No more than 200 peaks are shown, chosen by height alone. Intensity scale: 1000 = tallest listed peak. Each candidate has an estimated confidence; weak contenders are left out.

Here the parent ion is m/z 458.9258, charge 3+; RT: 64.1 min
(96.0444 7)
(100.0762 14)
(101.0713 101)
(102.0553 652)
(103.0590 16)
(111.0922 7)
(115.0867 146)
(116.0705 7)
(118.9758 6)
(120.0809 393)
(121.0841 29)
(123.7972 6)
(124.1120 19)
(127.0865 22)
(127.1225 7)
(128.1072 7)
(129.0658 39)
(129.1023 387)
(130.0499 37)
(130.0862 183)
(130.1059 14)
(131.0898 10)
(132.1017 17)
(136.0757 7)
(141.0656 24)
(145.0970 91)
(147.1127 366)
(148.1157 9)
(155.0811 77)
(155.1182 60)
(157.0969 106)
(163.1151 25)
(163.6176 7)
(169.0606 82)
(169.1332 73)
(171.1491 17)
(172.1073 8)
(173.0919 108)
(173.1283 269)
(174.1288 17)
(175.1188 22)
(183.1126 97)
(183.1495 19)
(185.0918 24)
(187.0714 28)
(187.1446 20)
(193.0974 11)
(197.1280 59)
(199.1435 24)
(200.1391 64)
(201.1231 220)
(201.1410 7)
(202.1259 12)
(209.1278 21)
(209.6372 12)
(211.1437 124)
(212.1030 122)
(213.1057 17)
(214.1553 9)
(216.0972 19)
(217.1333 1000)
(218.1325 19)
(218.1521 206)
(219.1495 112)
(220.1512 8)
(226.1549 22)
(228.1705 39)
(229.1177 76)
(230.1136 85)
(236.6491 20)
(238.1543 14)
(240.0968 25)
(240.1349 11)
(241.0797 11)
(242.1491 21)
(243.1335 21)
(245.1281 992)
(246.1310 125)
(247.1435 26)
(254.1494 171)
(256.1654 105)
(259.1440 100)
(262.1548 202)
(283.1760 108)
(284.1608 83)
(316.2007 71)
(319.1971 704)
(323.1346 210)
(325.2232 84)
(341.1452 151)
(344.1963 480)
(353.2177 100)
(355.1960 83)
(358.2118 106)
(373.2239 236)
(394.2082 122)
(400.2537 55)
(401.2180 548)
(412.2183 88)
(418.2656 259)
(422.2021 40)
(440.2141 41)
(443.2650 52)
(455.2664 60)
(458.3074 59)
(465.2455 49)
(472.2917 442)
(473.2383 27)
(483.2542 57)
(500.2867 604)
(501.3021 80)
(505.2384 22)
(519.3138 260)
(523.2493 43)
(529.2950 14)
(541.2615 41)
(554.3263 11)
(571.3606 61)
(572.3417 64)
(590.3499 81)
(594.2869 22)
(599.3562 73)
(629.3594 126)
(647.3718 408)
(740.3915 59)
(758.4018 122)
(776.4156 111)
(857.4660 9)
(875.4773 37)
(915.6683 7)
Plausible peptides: {"VGVPFVEGATVTAK": "firm"}
Modified residues: none | Chemical formula: C63H103N15O19 | Calculated mass: 1373.7555 Da | Mass error: +0.1 ppm | Matched intensity: 56% | Bonds covered: 12 of 13 | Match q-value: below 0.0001 | Protein: Large ribosomal subunit protein bL21 (rplU, A0A0B6AJ11) | Protein positions: 48-61 | Species: Priestia megaterium | Observed mass: 1373.756 Da
Fragment assignments: {"102.0553": "imm(E)", "103.0590": "imm(E) iso1", "120.0809": "imm(F)", "121.0841": "imm(F) iso1", "129.1023": "a2", "130.0862": "y1-17", "130.1059": "a2 iso1", "131.0898": "y1-17 iso1", "147.1127": "y1", "148.1157": "y1 iso1", "157.0969": "b2", "200.1391": "y2-18", "201.1231": "y2-17", "201.1410": "y2-18 iso1", "202.1259": "y2-17 iso1", "209.6372": "y4(2+)", "212.1030": "int GAT-18", "213.1057": "int GAT-18 iso1", "218.1521": "y2", "228.1705": "a3", "230.1136": "int GAT", "238.1543": "b3-18", "254.1494": "int GVP", "256.1654": "b3", "319.1971": "y3", "325.2232": "a4", "344.1963": "int VPF", "353.2177": "b4", "400.2537": "y4-18", "401.2180": "int GVPF", "418.2656": "y4", "443.2650": "int VPFV", "472.2917": "a5", "473.2383": "int PFVE", "500.2867": "b5", "501.3021": "y5-18", "519.3138": "y5", "571.3606": "a6", "572.3417": "y6-18", "590.3499": "y6", "599.3562": "b6", "629.3594": "y7-18", "647.3718": "y7", "758.4018": "y8-18", "776.4156": "y8", "857.4660": "y9-18", "875.4773": "y9"}

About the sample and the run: The material is from Priestia megaterium NBRC 15308 = ATCC 14581. Sample details: strain: NBRC 15308 (ATCC 14581). The protease here was trypsin. Instrument used: Q Exactive.